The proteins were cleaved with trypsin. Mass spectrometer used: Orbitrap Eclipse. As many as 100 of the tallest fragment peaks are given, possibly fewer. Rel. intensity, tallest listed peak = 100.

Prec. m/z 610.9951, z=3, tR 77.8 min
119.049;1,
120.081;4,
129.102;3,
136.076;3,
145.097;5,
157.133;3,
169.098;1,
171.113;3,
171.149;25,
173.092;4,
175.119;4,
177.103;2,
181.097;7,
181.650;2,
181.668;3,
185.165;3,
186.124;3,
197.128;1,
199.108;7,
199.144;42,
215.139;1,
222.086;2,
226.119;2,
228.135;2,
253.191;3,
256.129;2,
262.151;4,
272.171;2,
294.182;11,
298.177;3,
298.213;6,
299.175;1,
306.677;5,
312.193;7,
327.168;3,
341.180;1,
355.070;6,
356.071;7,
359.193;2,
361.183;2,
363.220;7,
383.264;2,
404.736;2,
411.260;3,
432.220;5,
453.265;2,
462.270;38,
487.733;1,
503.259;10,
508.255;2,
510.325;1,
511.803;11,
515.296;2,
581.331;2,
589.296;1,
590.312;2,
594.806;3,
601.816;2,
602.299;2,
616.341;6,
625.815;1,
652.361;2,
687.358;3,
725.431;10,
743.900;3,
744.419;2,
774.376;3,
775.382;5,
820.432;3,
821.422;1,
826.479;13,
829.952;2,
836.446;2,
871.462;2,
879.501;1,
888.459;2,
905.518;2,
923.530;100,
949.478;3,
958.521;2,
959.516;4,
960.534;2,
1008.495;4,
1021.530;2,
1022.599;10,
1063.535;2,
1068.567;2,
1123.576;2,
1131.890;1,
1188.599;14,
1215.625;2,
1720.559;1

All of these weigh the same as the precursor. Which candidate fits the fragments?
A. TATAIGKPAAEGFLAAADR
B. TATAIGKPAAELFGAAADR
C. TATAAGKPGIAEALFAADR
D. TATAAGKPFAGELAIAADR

A (TATAIGKPAAEGFLAAADR).

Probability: 99%
Interpreted peaks:
120.081  imm. F
145.097  a2
173.092  b2
175.119  y1
181.097  y3 2+
256.129  b3-H2O
327.168  b4-H2O
361.183  y3
432.220  y4
503.259  y5
594.806  y12 2+
616.341  y6
687.358  y14 2+
743.900  y15 2+
820.432  y8
821.422  y17-NH3 2+
829.952  y17 2+
949.478  y9
1068.567  b12
1188.599  y12
1215.625  b13
Looks chimeric with: VVVPTLPTAAPR, charge 2, m/z 610.87; its peaks: b2 199.144, y2 272.171, b3 298.213, y5 515.296, y7 725.431, y8 826.479, y9 923.530, y10 1022.599